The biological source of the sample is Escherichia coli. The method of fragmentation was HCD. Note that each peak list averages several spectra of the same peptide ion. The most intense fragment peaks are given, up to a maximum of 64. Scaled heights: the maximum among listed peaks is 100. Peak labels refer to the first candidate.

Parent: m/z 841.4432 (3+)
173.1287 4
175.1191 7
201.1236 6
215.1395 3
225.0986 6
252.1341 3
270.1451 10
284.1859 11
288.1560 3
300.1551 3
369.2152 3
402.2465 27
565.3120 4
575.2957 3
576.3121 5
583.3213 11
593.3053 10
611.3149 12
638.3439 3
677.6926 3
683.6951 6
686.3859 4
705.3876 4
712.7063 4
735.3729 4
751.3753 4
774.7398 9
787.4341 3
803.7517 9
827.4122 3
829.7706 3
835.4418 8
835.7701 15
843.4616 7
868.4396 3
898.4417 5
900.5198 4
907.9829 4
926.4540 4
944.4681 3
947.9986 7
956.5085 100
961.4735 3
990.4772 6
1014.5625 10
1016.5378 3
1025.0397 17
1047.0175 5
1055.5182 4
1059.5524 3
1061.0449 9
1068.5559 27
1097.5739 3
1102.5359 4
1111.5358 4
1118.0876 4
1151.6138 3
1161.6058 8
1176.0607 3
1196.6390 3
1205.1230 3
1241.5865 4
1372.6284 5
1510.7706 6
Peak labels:
* 175.1191 = y1
* 402.2465 = y4
* 751.3753 = y7
* 898.4417 = y8
* 1097.5739 = y10
* 1196.6390 = y11
* 705.3876 = y13²⁺
* 843.4616 = y15²⁺
* 907.9829 = y16²⁺
* 956.5085 = y17²⁺
* 1025.0397 = y18²⁺
* 1068.5559 = y19²⁺
* 1118.0876 = y20²⁺
* 1161.6058 = y21²⁺
* 774.7398 = y21³⁺
* 1205.1230 = y22²⁺
* 803.7517 = y22³⁺
* 201.1236 = b2
* 288.1560 = b3
* 611.3149 = b6
* 1061.0449 = b19²⁺
* 947.9986 = y17-NH3²⁺
* 1059.5524 = y19-H2O²⁺
* 270.1451 = b3-H2O
* 369.2152 = b4-H2O
* 593.3053 = b6-H2O
* 173.1287 = a2
* 583.3213 = a6
* 835.4418 = prec-H2O³⁺
* 835.7701 = prec-NH3³⁺
* 225.0986 = int(SH)
Likeliest peptide: LSSVSHPEYIGRVAKFFSDIGGR
Probability correct: 99%
Lower-ranked matches: none found
Chemical formula: C114H176N32O33
Intensity explained: 72%
Bonds covered: 15 of 22
Species: Escherichia coli
Order not fixed by the main ion series: Y9-I10, G11-R12, A14-K15, F17-D19, I20-G22